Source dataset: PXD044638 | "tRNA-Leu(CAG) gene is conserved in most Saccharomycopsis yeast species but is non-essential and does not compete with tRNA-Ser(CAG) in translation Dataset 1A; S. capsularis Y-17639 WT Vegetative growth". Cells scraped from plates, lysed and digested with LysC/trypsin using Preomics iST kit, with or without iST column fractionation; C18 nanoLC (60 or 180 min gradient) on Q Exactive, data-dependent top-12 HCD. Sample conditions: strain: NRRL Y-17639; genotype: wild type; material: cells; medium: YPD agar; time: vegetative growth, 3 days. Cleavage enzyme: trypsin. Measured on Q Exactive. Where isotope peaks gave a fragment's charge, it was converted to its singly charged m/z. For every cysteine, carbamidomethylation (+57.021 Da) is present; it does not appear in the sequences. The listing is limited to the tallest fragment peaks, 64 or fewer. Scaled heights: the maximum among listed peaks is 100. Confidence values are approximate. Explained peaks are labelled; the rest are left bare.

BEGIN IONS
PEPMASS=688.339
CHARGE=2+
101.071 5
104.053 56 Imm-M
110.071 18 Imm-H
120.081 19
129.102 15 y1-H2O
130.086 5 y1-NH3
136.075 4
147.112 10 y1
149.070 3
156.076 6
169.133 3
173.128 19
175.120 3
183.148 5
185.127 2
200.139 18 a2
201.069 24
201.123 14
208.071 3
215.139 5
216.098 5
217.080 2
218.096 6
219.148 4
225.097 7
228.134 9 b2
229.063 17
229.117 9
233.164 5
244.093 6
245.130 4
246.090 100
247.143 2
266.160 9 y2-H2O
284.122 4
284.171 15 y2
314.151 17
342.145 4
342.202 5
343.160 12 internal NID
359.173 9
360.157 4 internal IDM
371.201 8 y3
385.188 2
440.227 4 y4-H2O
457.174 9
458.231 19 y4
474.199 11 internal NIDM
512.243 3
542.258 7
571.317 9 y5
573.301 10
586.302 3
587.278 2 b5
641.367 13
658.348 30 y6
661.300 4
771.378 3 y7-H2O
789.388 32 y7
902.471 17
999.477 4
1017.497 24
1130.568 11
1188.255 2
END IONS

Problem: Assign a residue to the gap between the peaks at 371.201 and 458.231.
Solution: It works out to 87.030, which fits serine (S) (residue mass 87.032).

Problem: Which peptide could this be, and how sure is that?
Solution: {"LNIDMMSISSHK": "very high"}